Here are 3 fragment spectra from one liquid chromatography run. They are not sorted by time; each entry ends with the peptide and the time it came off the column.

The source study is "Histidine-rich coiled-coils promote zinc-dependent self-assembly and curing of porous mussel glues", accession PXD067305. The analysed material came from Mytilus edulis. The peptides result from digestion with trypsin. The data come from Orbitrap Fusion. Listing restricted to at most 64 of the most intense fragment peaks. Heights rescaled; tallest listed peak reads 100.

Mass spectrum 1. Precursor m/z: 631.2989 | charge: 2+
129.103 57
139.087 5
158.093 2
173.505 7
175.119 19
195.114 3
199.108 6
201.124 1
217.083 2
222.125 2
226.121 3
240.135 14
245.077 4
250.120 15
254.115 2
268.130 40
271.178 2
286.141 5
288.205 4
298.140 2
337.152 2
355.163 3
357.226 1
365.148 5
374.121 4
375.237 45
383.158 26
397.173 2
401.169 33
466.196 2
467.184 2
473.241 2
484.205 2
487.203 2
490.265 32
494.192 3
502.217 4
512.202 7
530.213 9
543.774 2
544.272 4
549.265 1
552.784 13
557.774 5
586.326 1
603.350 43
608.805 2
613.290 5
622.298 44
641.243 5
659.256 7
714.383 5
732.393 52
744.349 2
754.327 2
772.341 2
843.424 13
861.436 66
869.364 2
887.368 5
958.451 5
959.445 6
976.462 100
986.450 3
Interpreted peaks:
976.462  y8
861.436  y7
732.393  y6
375.237  y3
622.298  precursor-H2O(2+)
603.350  y5
268.130  b2-H2O
401.169  b3
490.265  y4
383.158  b3-H2O
175.119  y1
843.424  y7-H2O
552.784  y9(2+)
530.213  b4
659.256  b5
512.202  b4-H2O
959.445  y8-NH3
887.368  b7
714.383  y6-H2O
286.141  b2
958.451  y8-H2O
641.243  b5-H2O
374.121  DEE internal
544.272  y9-NH3(2+)
288.205  y2
502.217  a4
245.077  DE internal
473.241  y4-NH3
869.364  b7-H2O
772.341  b6
158.093  y1-NH3
744.349  a6
754.327  b6-H2O
543.774  y9-H2O(2+)
271.178  y2-NH3
487.203  DEEI internal
217.083  DE-CO internal
201.124  SI internal
586.326  y5-NH3
357.226  y3-H2O
Likeliest peptide: (fo)-EKDEEIDSIR
Certainty: strong, 90%
Lower-ranked matches: n/a
Recorded at 35.3 min

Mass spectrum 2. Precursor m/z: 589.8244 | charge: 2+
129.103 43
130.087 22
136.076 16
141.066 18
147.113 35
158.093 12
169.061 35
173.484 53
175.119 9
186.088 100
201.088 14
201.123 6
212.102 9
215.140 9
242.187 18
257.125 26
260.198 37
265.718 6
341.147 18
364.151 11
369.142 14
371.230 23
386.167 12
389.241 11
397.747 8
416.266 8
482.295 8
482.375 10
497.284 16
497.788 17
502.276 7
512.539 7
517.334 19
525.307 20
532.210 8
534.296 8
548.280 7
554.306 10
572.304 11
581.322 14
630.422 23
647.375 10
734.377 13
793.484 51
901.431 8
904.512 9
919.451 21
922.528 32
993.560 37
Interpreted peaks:
186.088  b2
793.484  y6
129.103  y1-H2O
993.560  y8
260.198  y2
147.113  y1
169.061  b2-NH3
922.528  y7
257.125  b3
630.422  y5
371.230  y3-H2O
130.087  y1-NH3
919.451  b8
517.334  y4
242.187  y2-H2O
497.788  y8(2+) iso1
497.284  y8(2+)
136.076  Y immonium
369.142  b4-NH3
201.088  AE internal
158.093  a2
386.167  b4
389.241  y3
364.151  AEY internal
554.306  y9(2+)
904.512  y7-H2O
532.210  b5-NH3
534.296  EYLK internal
Likeliest peptide: ANAEYLKQ(deam)IK
Certainty: very strong, 99%
Lower-ranked matches: n/a
Recorded at 31.5 min

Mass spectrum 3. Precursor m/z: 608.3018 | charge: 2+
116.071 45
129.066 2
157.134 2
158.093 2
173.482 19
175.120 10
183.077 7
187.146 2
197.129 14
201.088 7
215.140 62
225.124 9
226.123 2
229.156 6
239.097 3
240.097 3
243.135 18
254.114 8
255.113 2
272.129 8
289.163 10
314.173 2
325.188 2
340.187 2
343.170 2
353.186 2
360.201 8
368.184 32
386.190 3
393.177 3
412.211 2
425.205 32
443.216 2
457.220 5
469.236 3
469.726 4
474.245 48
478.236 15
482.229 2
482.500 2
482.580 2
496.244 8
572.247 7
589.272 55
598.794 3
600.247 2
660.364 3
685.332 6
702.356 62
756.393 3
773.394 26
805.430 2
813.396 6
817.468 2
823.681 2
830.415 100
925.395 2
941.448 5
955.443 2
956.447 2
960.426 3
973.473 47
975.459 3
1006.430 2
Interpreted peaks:
830.415  y8
702.356  y6
215.140  a2
589.272  y5
474.245  y4
973.473  y9
368.184  b3-H2O
425.205  b4-H2O
773.394  y7
243.135  b2
478.236  y9-H2O(2+)
175.120  y1
289.163  y2
225.124  b2-H2O
496.244  b5-H2O
360.201  y3
572.247  y5-NH3
183.077  E(me)G-H2O internal
201.088  E(me)G internal
813.396  y8-NH3
685.332  y6-NH3
457.220  y4-NH3
386.190  b3
956.447  y9-NH3
129.066  GA internal
343.170  y3-NH3
314.173  LE(me)G internal
158.093  y1-NH3
443.216  b4
Likeliest peptide: ELE(me)GALDNANR
Certainty: strong, 90%
Lower-ranked matches: n/a
Recorded at 37.4 min